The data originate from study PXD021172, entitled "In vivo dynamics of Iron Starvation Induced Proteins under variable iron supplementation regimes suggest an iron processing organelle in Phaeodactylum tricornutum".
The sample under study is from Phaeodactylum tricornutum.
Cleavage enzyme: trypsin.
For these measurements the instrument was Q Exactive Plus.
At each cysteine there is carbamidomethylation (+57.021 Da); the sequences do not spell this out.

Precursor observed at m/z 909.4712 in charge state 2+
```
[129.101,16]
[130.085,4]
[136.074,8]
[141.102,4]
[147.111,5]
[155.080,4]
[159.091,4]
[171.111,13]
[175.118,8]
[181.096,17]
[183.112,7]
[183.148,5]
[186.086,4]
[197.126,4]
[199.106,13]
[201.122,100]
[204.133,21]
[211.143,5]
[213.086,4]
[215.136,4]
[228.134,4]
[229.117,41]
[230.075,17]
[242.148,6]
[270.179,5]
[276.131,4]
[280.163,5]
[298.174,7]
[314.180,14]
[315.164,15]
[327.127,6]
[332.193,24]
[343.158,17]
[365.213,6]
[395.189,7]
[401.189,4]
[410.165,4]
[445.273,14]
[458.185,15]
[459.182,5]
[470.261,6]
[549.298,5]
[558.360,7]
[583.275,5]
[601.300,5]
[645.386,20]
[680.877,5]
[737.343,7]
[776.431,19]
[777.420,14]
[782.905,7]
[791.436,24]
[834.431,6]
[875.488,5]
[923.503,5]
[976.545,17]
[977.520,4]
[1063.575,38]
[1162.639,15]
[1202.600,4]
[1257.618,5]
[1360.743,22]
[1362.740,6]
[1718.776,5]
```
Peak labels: 201.122 [a2], 229.117 [b2], 1063.575 [y10], 332.193 [y3], 1360.743 [y13], 204.133 [y2], 645.386 [y6], 776.431 [y7], 343.158 [b3], 976.545 [y9], 230.075 [internal ND], 181.096 [internal PT-H2O], 129.101 [y1-H2O], 315.164 [a3], 458.185 [b4], 1162.639 [y11], 445.273 [y4], 314.180 [y3-H2O], 171.111 [internal PT-CO], 199.106 [internal PT], 737.343 [b7-H2O], 558.360 [y5], 298.174 [internal PTV], 242.148 [internal IQ], 327.127 [internal NDP], 875.488 [y8], 680.877 [y13²⁺], 280.163 [internal PTV-H2O], 147.111 [y1], 213.086 [internal DP], 228.134 [internal IN], 186.086 [internal QG], 130.085 [y1-NH3]
Ranking:
- DINDPTVSTVMSLIQGK (prob. 0.99)
PTMs: none
Theoretical neutral mass: 1816.9241 Da
Mass error: +2.1 ppm
Explained intensity: 74%
Backbone bonds with an ion: 14 of 16
Organism: Phaeodactylum tricornutum
Residues whose order the peaks leave open: D1-I2, P5-T6